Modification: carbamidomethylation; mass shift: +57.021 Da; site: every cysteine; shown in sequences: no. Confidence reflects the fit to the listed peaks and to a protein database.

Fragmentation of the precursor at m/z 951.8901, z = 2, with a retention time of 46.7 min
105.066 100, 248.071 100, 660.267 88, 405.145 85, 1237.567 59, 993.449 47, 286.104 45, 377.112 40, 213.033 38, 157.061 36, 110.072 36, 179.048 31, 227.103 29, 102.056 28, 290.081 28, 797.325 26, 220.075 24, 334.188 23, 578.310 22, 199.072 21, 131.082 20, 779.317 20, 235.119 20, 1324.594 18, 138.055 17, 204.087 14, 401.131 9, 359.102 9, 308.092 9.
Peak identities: 102.056 = immonium E, 110.072 = immonium H, 179.048 = y1, 220.075 = a2, 227.103 = internal PE, 235.119 = internal HP, 248.071 = b2, 290.081 = y2-H2O, 308.092 = y2, 334.188 = internal PVH, 359.102 = b3-H2O, 377.112 = b3, 405.145 = y3, 578.310 = internal PFPVH, 660.267 = y6, 779.317 = y7-H2O, 797.325 = y7, 993.449 = y9, 1237.567 = y11, 1324.594 = y12
Assignment: SCESDSPFPVHPGTPEC [near certain, 99%]
Modifications: only the fixed ones
Chemical formula: C79H115N21O30S2
Monoisotopic mass: 1901.7560 Da
Bond coverage: 10 of 16
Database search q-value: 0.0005
Taxon: Equus caballus
Order not fixed by the main ion series: S1-C2, S4-D5, P7-F8, P9-V10, P12-T14

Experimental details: Species: Equus caballus. Sample details: material: synovial fluid; extract: ProteoMiner depleted. The digest was prepared with trypsin. The experiment used Q Exactive as its mass spectrometer.